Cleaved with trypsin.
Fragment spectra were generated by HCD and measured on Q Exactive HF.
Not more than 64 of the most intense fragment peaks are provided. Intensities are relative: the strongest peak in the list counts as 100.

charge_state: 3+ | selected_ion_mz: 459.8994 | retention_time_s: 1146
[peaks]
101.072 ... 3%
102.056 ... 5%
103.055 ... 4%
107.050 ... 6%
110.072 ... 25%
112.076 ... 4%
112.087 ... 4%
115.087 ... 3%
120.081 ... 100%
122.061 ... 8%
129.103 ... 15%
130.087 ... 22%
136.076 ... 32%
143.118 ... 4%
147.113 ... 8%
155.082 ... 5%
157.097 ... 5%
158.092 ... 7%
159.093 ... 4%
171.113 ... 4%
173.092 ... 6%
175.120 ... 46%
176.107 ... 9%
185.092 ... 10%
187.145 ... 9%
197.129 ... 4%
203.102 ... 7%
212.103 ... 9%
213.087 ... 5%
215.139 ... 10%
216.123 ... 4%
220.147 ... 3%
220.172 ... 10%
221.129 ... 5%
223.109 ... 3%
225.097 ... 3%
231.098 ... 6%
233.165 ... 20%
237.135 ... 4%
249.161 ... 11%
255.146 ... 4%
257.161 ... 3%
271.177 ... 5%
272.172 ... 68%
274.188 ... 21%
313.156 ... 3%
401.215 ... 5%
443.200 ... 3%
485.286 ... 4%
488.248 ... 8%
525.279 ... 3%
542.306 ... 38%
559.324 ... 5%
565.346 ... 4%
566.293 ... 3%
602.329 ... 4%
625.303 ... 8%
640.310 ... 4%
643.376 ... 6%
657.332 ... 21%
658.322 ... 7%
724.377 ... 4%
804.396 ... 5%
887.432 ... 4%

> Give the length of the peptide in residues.
11 residues.

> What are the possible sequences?
FTEIYVHSPER
How sure: 98%

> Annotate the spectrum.
102.056 is E immonium; 110.072 is H immonium; 112.087 is R-NH3 immonium; 120.081 is F immonium; 136.076 is Y immonium; 158.092 is y(1)-NH3; 175.120 is y(1); 221.129 is a(2); 313.156 is y(5)²⁺; 401.215 is y(3); 488.248 is y(4); 625.303 is y(5); 724.377 is y(6); 887.432 is y(7)

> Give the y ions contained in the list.
y1, y3, y4, y5, y6 and y7.

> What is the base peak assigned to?
It is F immonium at m/z 120.081: the immonium ion of phenylalanine.